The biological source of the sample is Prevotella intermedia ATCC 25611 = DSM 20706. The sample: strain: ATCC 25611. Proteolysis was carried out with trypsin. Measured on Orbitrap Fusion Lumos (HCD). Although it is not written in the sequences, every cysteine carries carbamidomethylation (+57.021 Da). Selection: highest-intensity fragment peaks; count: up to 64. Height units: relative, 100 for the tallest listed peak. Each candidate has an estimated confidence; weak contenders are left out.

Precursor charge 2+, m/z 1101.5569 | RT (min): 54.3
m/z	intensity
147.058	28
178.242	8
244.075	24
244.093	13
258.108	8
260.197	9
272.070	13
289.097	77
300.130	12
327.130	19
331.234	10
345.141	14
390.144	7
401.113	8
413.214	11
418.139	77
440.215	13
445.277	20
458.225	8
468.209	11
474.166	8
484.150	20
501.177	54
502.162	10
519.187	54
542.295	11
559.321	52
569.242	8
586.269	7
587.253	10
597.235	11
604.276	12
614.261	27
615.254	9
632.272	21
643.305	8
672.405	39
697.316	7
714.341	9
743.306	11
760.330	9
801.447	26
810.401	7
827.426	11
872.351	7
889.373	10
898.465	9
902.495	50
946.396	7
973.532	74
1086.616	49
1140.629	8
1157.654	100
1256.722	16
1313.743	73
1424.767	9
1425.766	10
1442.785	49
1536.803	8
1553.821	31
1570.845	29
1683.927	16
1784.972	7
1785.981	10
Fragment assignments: y2 = 260.197, y3 = 331.234, y4 = 445.277, y5 = 559.321, y6 = 672.405, y7 = 801.447, y8 = 902.495, y9 = 973.532, y10 = 1086.616, y11 = 1157.654, y12 = 1256.722, y13 = 1313.743, y14 = 1442.785, y15 = 1570.845, y16 = 1683.927, y17 = 1784.972, b2 = 289.097, b3 = 418.139, b4 = 519.187, b5 = 632.272, b6 = 760.330, b7 = 889.373, b8 = 946.396, y5-NH3 = 542.295, y11-NH3 = 1140.629, y14-H2O = 1424.767, y14-NH3 = 1425.766, y15-NH3 = 1553.821, b2-NH3 = 272.070, b3-NH3 = 401.113, b4-H2O = 501.177, b4-NH3 = 502.162, b5-H2O = 614.261, b6-NH3 = 743.306, b7-NH3 = 872.351, a1 = 147.058, a3 = 390.144, a5 = 604.276, internal NE = 244.093, internal QE = 258.108, internal NNA = 300.130, internal NET-H2O = 327.130, internal NET = 345.141, internal INNA = 413.214, internal NETL = 458.225, y17 isotope = 1785.981
Proposed peptide: [Carbamyl]-MNETLQEGVALATEINNALK
P(correct): 0.60
Measured neutral mass: 2201.099 Da